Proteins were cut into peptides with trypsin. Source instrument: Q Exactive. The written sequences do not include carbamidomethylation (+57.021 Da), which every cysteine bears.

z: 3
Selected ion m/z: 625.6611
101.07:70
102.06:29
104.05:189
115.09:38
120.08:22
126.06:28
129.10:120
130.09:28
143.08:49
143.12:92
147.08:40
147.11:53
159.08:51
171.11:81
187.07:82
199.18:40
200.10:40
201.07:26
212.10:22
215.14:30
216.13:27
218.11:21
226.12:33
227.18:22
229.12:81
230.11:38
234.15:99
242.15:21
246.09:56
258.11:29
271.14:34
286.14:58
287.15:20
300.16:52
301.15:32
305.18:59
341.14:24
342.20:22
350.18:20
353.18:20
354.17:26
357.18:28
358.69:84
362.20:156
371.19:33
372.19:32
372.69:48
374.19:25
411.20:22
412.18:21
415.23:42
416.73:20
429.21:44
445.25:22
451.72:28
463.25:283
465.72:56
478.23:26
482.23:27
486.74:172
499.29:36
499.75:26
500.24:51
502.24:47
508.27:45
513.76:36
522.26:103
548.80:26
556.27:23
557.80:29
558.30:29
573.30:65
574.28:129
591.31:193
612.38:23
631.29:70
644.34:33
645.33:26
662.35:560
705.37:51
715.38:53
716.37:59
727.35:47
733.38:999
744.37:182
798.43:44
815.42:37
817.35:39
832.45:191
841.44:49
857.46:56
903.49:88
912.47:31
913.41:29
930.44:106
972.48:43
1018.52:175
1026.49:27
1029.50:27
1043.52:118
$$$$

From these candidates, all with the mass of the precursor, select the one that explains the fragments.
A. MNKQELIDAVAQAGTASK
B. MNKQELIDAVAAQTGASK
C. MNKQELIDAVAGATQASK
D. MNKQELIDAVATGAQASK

B, namely MNKQELIDAVAAQTGASK. b and y ions matched in the spectrum: 21 for A, 23 for B, 20 for C and 20 for D.

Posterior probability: 0.99
Explained peaks: 147.11 (y1+); 234.15 (y2+); 305.18 (y3+); 362.20 (y4+); 463.25 (y5+); 591.31 (y6+); 662.35 (y7+); 733.38 (y8+); 832.45 (y9+); 416.73 (y9++); 903.49 (y10+); 1018.52 (y11+); 246.09 (b2+); 374.19 (b3+); 502.24 (b4+); 631.29 (b5+); 744.37 (b6+); 372.69 (b6++); 857.46 (b7+); 972.48 (b8+); 486.74 (b8++); 1043.52 (b9+); 522.26 (b9++); 129.10 (y1-H2O+); 130.09 (y1-NH3+); 216.13 (y2-H2O+); 573.30 (y6-H2O+); 574.28 (y6-NH3+); 287.15 (y6-H2O++); 644.34 (y7-H2O+); 715.38 (y8-H2O+); 815.42 (y9-NH3+); 478.23 (b8-NH3++); 1026.49 (b9-NH3+); 513.76 (b9-NH3++); 115.09 (internal AA-CO); 143.08 (internal AA); 143.12 (internal AV-CO); 159.08 (internal TG); 171.11 (internal AV); 187.07 (internal DA); 199.18 (internal LI-CO); 200.10 (internal AQ); 212.10 (internal QT-H2O); 227.18 (internal LI); 229.12 (internal ID); 230.11 (internal QT); 242.15 (internal AVA); 258.11 (internal QE); 271.14 (internal AAQ); 286.14 (internal DAV); 300.16 (internal IDA); 301.15 (internal AQT); 342.20 (internal LID); 353.18 (internal QEL-H2O); 357.18 (internal DAVA); 371.19 (internal QEL); 372.19 (internal AAQT); 499.29 (internal KQEL); 500.24 (internal NKQE); 101.07 (immonium Q); 102.06 (immonium E); 104.05 (immonium M)